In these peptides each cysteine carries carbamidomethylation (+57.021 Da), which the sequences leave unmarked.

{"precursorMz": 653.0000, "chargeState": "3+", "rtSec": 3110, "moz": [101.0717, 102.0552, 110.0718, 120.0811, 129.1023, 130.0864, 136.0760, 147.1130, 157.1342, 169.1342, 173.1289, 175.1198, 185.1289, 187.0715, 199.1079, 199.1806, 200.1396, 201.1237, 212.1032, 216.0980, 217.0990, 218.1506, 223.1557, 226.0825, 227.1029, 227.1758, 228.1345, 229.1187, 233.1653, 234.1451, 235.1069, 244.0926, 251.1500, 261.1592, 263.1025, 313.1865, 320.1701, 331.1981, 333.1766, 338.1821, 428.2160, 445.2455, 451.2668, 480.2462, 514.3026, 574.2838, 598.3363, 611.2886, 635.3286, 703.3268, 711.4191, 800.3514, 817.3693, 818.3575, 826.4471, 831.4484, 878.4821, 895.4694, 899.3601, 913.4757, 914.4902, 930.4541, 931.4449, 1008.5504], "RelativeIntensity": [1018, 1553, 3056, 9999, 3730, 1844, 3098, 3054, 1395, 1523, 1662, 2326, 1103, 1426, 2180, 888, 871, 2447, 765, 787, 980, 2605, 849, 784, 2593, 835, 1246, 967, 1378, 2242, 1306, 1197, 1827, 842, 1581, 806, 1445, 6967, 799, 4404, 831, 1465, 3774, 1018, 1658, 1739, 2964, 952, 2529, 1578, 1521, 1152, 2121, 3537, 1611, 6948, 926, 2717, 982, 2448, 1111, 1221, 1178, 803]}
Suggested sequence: SIHLFIDSLLN[Deamidated]EENPSK
Est. probability: 0.95
Runners-up: SIHLFIDSLLNEENPSK selected as M+1 (prob. 0.05)
Either deamidation, or the instrument picked a heavier isotope.
Modified residues: deamidation on N11
Elemental formula: C87H137N21O30
Error: -3.0 ppm
Bonds covered: 15 of 16
Protein: Lipoprotein lipase (LPL, P06858)
Taxon: Homo sapiens
Residues whose order the peaks leave open: S1-I2
Peaks accounted for, assuming the first: y1 (147.1130) | y2 (234.1451) | y3 (331.1981) | y4 (445.2455) | y5 (574.2838) | y6 (703.3268) | y7 (818.3575) | y8 (931.4449) | b2 (201.1237) | b3 (338.1821) | b4 (451.2668) | b5 (598.3363) | b6 (711.4191) | b7 (826.4471) | b8 (913.4757) | y1-18 (129.1023) | y1-17 (130.0864) | y3-18 (313.1865) | y4-17 (428.2160) | b3-18 (320.1701) | b8-18 (895.4694) | b9-18 (1008.5504) | a2 (173.1289) | LL-28 internal (199.1806) | NP internal (212.1032) | EN-28 internal (216.0980) | IH-28 internal (223.1557) | EN-18 internal (226.0825) | LL internal (227.1758) | ID internal (229.1187) | LF-28 internal (233.1653) | EN internal (244.0926) | IH internal (251.1500) | LF internal (261.1592) | imm. E (102.0552) | imm. H (110.0718) | imm. F (120.0811)

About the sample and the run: Sample species: Homo sapiens. Conditions of this sample: material: ejaculated spermatozoa. Digestion of the proteins employed trypsin. Fragmentation: HCD.